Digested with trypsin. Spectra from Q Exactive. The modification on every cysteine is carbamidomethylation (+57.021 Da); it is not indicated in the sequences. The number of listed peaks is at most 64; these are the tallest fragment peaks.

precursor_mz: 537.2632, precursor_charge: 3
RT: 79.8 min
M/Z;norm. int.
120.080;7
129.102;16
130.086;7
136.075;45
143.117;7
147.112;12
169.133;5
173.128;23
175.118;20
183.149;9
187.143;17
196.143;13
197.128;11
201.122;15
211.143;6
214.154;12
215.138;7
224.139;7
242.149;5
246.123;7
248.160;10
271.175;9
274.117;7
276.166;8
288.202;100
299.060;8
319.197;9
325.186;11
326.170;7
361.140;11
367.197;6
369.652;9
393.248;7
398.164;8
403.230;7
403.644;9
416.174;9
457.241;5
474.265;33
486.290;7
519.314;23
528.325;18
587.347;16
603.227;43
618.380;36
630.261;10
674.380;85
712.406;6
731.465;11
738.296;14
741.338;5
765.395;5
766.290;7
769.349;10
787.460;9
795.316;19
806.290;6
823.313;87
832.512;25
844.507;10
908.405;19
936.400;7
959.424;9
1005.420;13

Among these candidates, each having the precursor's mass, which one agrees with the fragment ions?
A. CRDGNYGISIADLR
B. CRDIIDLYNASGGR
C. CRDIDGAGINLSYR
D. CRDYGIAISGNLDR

Choice A (CRDGNYGISIADLR). b and y ions that find a matching peak: 11 for A, 1 for B, 1 for C and 2 for D.

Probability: 99%
Peak identities: 175.118 [y1], 288.202 [y2], 403.230 [y3], 474.265 [y4], 587.347 [y5], 674.380 [y6], 787.460 [y7], 603.227 [b5], 766.290 [b6], 823.313 [b7], 936.400 [b8], 271.175 [y2-NH3], 457.241 [y4-NH3], 806.290 [b7-NH3], 403.644 [b7-NH3 2+], 1005.420 [b9-H2O], 738.296 [a6], 795.316 [a7], 908.405 [a8], 173.128 [internal-IS-CO], 201.122 [internal-IS], 136.075 [Imm-Y]